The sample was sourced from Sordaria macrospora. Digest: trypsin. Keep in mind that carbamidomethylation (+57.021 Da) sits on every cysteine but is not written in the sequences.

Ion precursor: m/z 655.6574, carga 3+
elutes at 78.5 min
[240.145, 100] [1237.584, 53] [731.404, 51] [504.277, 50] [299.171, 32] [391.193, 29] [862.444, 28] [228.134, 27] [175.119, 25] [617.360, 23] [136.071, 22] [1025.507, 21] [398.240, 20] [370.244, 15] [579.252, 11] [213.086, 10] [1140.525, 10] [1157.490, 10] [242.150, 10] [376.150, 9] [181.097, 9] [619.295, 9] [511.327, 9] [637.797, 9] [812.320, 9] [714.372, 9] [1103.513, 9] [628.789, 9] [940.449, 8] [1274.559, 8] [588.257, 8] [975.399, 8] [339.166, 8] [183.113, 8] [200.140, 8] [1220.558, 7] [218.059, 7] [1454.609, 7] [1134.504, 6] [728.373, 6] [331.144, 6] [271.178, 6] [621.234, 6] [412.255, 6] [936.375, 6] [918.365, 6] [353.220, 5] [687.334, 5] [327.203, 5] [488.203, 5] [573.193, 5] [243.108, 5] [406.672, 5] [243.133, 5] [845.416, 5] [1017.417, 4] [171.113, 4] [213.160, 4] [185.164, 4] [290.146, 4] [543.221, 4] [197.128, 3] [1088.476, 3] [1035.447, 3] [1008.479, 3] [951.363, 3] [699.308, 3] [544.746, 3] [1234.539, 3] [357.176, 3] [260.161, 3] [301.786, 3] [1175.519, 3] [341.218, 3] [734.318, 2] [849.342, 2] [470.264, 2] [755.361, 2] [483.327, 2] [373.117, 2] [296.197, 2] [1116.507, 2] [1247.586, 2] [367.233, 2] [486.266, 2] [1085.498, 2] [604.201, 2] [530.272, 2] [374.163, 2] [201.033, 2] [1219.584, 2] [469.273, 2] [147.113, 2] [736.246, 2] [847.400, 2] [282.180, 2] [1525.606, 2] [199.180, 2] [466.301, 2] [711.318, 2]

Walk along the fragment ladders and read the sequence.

A neutral mass of 1963.950 Da follows from the precursor at m/z 655.6574 with charge 3+.

For the y series, read from the C-terminus and start from water plus a proton (19.018):
y1 175.119: +156.101 = R
y2 290.146: +115.027 = D
y3 391.193: +101.047 = T
y4 504.277: +113.084 = L/I
y5 617.360: +113.083 = L/I
y6 731.404: +114.044 = N
y7 862.444: +131.040 = M
y8 1025.507: +163.063 = Y
y9 1140.525: +115.018 = D
y10 1237.584: +97.059 = P
What is left from the last y ion to MH+: 727.37 = unidentified residues

The b ladder begins at 1.007 (a proton) and is read from the N-terminus:
b 228.134: +227.127 = a gap, perhaps A + R, or L/I + N, or Q + V
b 299.171: +71.037 = A
b 398.240: +99.069 = V
b 511.327: +113.087 = L/I
b 728.373: +217.046 = a gap, perhaps C(+57.02) + G
b 940.449: +212.076 = a gap, perhaps D + P
b 1103.513: +163.064 = Y

The steps fix [227.127 Da]AVL[217.046 Da]PDYMNLLTDR, where a mass stands for residues that they leave open. L is written for L/I.

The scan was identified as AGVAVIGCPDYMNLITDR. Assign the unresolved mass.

227.127 Da is AGV, whose residues add up to 227.127.
217.046 Da is GC(cam), whose residues add up to 217.052.
Total: 1963.950 Da calculated, 1963.950 Da from the precursor.

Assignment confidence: almost certain, 99%
Matched peaks: 171.11 [internal VA] | 175.12 [y1] | 185.16 [internal VI-CO] | 200.14 [a3] | 213.09 [internal PD] | 213.16 [internal VI] | 218.06 [internal GC] | 228.13 [b3] | 271.18 [a4] | 290.15 [y2] | 299.17 [b4] | 327.20 [internal GVAV] | 331.14 [internal IGC] | 341.22 [internal NLI] | 370.24 [a5] | 373.12 [internal CPD] | 374.16 [y3-NH3] | 376.15 [internal PDY] | 391.19 [y3] | 398.24 [b5] | 483.33 [a6] | 486.27 [y4-H2O] | 504.28 [y4] | 511.33 [b6] | 617.36 [y5] | 619.30 [y10++] | 621.23 [internal PDYMN] | 699.31 [y11++] | 714.37 [y6-NH3] | 728.37 [b8] | 731.40 [y6] | 734.32 [internal PDYMNL] | 845.42 [y7-NH3] | 862.44 [y7] | 940.45 [b10] | 1008.48 [y8-NH3] | 1025.51 [y8] | 1085.50 [b11-H2O] | 1103.51 [b11] | 1140.53 [y9] | 1219.58 [y10-H2O] | 1220.56 [y10-NH3] | 1237.58 [y10]